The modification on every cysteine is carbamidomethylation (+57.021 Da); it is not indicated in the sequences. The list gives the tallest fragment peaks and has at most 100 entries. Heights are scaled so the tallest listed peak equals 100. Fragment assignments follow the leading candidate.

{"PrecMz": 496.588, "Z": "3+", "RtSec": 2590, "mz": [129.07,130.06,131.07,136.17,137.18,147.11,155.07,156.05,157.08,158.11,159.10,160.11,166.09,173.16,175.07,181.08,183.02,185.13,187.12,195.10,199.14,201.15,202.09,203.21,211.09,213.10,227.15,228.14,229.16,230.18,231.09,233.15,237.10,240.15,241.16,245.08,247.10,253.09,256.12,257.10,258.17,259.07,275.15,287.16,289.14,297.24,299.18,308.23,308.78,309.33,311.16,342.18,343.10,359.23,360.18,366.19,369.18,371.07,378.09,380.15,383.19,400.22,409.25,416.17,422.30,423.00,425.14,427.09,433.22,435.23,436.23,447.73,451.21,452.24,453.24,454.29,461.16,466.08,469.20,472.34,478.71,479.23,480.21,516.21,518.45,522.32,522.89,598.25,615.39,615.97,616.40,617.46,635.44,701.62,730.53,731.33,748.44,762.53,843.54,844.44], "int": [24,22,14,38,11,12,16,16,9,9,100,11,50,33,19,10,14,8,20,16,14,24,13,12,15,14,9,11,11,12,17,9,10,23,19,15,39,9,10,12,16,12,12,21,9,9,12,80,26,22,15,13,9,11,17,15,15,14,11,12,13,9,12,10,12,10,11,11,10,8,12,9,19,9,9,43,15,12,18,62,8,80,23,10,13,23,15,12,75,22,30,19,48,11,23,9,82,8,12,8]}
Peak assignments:
175.07 y1 +R
518.45 y4 +SQK
615.39 y5 +P
308.23 y5(2+)
730.53 y6 +D
843.54 y7 +L
422.30 y7(2+)
479.23 y8(2+) +L
522.32 y9(2+) +S
231.09 a2
159.10 imm. W
844.44 y7 isotope
Rank 1: EEWSLLDPSQKR
Posterior probability: 99%
Next best: n/a
Molecular formula: C65H102N18O22
Monoisotopic mass: 1486.7416 Da
Intensity explained: 24%
Bond coverage: 7 of 11
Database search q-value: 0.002
Observed mass: 1486.742 Da

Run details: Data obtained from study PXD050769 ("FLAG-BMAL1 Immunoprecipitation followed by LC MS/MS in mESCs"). Sample origin: Mus musculus. Recorded for this sample: strain: embryonic stem cells; material: nuclear extract; genotype: FLAG-BMAL1 expressing; treatment: anti-FLAG immunoprecipitation; extract: anti-FLAG pull-down, on-bead tryptic digest. The protease used was trypsin. The instrument was LTQ Orbitrap, and the fragmentation method was HCD. MS2 resolution: low (0.5 m/z tolerance).